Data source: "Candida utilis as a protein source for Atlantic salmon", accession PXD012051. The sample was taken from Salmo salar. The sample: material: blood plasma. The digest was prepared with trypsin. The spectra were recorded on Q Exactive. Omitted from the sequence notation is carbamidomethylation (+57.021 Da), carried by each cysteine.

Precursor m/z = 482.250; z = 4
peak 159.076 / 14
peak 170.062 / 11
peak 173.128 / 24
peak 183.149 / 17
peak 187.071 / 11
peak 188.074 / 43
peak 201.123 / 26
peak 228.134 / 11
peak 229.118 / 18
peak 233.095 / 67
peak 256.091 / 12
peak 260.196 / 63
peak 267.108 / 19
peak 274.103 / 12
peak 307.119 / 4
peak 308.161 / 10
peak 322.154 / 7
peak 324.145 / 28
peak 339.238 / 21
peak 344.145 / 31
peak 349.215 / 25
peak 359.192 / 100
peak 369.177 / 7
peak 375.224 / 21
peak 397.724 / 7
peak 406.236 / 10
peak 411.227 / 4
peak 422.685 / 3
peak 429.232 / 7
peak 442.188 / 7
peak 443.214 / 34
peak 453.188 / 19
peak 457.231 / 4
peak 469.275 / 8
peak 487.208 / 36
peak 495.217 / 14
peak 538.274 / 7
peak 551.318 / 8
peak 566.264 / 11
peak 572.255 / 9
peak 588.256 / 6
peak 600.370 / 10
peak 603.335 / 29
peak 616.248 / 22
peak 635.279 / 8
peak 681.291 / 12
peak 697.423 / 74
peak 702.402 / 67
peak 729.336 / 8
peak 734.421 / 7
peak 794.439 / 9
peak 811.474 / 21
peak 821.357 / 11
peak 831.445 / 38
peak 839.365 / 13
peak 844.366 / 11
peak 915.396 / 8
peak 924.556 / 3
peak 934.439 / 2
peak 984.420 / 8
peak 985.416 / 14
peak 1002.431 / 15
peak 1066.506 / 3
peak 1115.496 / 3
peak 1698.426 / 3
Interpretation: YWHEIDASLNPLKPDK, 99%
PTMs: none
Formula: C89H132N22O26
Cleavages seen: 10 of 15
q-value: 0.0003
Taxon: Salmo salar
Neutral mass: 1924.971 Da
Peaks accounted for:
int(DAS-H2O) 256.091
int(DAS) 274.103
a(2) 322.154
int(PLK) 339.238
y(6)++ 349.215
y(3) 359.192
y(7)-NH3++ 397.724
y(7)++ 406.236
b(6)++ 422.685
int(WHE) 453.188
y(4)-H2O 469.275
b(3) 487.208
int(HEID) 495.217
int(PLKPD) 551.318
a(4) 588.256
y(5) 600.370
b(4) 616.248
y(6) 697.423
b(5) 729.336
y(7)-NH3 794.439
y(7) 811.474
b(6) 844.366
b(7) 915.396
y(8) 924.556
b(8)-H2O 984.420
b(8) 1002.431
Probably mixed in: MEVDIDIK, charge 2, m/z 481.75; its peaks: y(2) 260.196, y(3) 375.224, y(5) 603.335, y(6) 702.402, y(7) 831.445